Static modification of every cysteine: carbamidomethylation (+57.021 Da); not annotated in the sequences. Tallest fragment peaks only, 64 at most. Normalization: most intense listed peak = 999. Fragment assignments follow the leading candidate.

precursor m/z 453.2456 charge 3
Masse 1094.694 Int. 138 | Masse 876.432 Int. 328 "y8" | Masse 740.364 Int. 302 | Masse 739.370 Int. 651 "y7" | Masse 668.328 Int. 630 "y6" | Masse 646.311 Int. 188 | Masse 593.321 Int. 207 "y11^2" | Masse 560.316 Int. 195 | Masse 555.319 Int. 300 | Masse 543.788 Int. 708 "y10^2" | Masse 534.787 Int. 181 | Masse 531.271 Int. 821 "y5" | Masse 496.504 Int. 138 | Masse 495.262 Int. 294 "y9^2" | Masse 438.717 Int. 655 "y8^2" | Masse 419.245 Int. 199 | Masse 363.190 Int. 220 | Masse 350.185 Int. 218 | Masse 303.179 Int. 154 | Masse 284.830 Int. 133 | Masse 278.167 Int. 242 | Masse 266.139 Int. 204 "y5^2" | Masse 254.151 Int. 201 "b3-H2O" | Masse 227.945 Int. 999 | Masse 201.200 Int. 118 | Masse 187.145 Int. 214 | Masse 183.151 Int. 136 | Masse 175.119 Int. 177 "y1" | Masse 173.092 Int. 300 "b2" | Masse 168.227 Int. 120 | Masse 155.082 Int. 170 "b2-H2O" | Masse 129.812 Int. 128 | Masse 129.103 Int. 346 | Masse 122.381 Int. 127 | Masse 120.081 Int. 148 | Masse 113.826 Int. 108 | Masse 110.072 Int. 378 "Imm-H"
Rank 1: ATVPLHAHPAGMR
Confidence: very high, 99%
Lower-ranked matches: nothing close
Modified residues: none; Formula: C59H96N20O15S; Share of listed intensity explained: 53%; Bond coverage: 8 of 12; Organism: Heterocephalus glaber; Observed mass: 1356.715 Da; Stretches of unproven order: A1-T2, P9-M12

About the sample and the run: The study covers Mus musculus and Heterocephalus glaber. The study asks how naked mole-rat hearts handle glycogen under anoxia and whether amylase protein is present in naked mole-rat and mouse organs. Heart, liver and brain homogenates from both species were separated by SDS-PAGE, and bands in the expected amylase size ranges were excised and analysed by proteomics to verify amylase. Sample details: extract: in-gel tryptic digest. Proteolytic enzyme: trypsin. The instrument was Orbitrap Exploris 480, and the fragmentation method was HCD.